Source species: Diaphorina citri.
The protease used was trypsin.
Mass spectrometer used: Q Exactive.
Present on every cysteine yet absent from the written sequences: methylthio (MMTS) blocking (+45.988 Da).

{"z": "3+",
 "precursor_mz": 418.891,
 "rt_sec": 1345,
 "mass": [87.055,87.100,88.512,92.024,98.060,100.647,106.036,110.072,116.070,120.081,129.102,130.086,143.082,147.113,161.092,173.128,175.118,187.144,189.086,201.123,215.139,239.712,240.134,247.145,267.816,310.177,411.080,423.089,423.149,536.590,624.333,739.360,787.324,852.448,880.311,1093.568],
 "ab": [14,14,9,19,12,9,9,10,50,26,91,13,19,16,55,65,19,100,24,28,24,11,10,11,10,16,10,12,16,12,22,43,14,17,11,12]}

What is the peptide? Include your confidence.
#1 TSLTIDGEKYK	0.99

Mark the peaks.
mz,ion
129.102,y1-H2O+
130.086,y1-NH3+
147.113,y1+
161.092,a2+
189.086,b2+
310.177,y2+
624.333,y5+
739.360,y6+
852.448,y7+

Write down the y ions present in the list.
y1, y2, y5, y6 and y7.

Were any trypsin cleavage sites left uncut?
1: after K9.